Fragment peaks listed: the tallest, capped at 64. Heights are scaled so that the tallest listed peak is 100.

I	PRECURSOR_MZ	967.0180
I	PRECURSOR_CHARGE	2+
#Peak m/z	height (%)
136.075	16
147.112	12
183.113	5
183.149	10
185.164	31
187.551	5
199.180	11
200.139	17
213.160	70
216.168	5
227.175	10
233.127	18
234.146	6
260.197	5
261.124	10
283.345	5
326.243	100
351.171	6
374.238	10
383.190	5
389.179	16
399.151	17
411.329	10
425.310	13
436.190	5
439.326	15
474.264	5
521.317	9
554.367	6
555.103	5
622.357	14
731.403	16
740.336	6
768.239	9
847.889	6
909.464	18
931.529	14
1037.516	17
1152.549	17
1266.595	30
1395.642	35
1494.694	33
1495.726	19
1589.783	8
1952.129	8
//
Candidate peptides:
* IVLIVENDGASAETFNIK 99%
Modified residues: none | Bonds covered: 12 of 17 | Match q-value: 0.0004 | From protein: Glucosylceramidase (SAMN05444388_101367, A0A1M5GEC4) | Position in protein: 424-441 | Neutral mass: 1932.021 Da | Order not shown by the fragments: I1-V2, G9-A10, S11-E13, T14-F15
Ions assigned: 147.112: y1 | 185.164: a2 | 199.180: internal-LI-CO | 213.160: b2 | 227.175: internal-LI | 260.197: y2 | 326.243: b3 | 374.238: y3 | 411.329: a4 | 425.310: internal-VLIV | 439.326: b4 | 622.357: y5 | 909.464: y8 | 1037.516: y10 | 1152.549: y11 | 1266.595: y12 | 1395.642: y13 | 1494.694: y14 | 1589.783: y15-H2O

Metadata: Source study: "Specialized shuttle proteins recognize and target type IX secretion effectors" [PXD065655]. The sample under study is from Flavobacterium johnsoniae. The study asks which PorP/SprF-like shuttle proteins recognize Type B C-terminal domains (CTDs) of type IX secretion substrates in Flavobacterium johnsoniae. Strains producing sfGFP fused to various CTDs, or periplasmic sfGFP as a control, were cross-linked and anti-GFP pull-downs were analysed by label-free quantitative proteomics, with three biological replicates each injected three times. Conditions of this sample: strain: CJ1827 (streptomycin-resistant derivative of ATCC 17061); material: cell lysate; medium: Casitone Yeast Extract (CYE); extract: anti-GFP co-immunoprecipitation after DSSO cross-linking. Enzymatic digestion was performed using trypsin. The mass spectrometer was Q Exactive Plus. The peak lists were processed by MaxQuant, which moves fragments of known charge to their 1+ m/z.